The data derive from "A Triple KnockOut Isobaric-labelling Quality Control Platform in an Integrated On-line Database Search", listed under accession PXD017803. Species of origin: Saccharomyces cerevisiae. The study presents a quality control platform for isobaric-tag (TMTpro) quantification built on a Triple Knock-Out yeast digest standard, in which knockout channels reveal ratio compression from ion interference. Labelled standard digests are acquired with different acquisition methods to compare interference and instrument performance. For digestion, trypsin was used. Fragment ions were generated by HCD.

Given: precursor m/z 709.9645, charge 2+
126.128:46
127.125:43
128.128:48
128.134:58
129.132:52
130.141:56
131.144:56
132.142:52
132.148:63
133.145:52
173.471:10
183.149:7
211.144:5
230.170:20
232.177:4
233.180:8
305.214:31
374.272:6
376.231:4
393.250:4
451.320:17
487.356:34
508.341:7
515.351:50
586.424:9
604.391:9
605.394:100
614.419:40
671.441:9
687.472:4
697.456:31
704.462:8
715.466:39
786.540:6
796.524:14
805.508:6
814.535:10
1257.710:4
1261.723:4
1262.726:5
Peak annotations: 451.320 (y1 +K[iTRAQ8plex]), 508.341 (y2 +G), 605.394 (y3 +P), 704.462 (y4 +V), 805.508 (y5 +T), 515.351 (b2 +[iTRAQ8plex]-PI), 614.419 (b3 +V), 715.466 (b4 +T), 814.535 (b5 +V), 697.456 (b4-H2O), 796.524 (b5-H2O), 374.272 (a1), 487.356 (a2), 586.424 (a3), 687.472 (a4), 786.540 (a5), 305.214 (whole tag)
Candidate sequences: {"[iTRAQ8plex]-PIVTVPGK[iTRAQ8plex]": 0.99}
Modified residues: an iTRAQ 8-plex tag on the N-terminus and an iTRAQ 8-plex tag on K8
Molecular formula: C52[13C]14H115N15[15N]2O16
Theoretical neutral mass: 1417.9118 Da
Precursor mass error: +1.9 ppm
Intensity explained: 40%
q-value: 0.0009
Species: Saccharomyces cerevisiae
Observed mass: 1417.914 Da
Order not shown by the fragments: P1-I2